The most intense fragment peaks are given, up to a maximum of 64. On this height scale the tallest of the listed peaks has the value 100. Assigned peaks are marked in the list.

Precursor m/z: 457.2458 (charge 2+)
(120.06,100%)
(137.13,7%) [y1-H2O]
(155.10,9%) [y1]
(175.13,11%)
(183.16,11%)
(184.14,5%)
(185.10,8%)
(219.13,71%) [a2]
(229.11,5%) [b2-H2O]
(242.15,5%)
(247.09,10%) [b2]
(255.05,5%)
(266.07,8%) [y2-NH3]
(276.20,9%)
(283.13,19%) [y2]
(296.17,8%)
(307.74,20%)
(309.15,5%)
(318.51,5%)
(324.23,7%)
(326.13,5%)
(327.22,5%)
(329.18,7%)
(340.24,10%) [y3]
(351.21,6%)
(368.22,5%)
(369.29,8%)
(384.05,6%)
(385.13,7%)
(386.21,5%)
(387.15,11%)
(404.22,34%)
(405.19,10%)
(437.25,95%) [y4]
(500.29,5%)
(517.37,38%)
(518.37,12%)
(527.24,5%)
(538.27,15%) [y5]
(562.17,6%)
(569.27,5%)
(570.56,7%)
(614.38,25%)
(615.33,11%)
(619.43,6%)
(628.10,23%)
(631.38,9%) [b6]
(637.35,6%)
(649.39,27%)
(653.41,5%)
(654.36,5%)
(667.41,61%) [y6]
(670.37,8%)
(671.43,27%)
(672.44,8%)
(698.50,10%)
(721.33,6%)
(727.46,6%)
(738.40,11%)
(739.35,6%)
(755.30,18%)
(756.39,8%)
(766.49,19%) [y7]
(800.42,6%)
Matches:
  FVETPGQK[Label:13C(6)15N(2)], probability 99%
Theoretical neutral mass: 912.4796 Da
Mass error: -2.8 ppm
Backbone bonds with an ion: 7 of 7
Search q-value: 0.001
Taxon: Homo sapiens
Neutral mass: 912.477 Da
Residues whose order the peaks leave open: none

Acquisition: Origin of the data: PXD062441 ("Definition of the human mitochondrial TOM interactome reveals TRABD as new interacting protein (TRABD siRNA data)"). This one is from Homo sapiens. Sample conditions: strain: HEK293 Flp-In T-REx; material: whole cell lysate; medium: SILAC DMEM high glucose with 10% dialyzed FBS; time: 72 h after siRNA transfection; silac mix: TRABD siRNA versus non-targeting siRNA. Proteolytic enzyme: trypsin. The spectra come from Orbitrap Ascend, and fragmentation was by HCD. Fragment masses are of low resolution, good to about 0.5 m/z.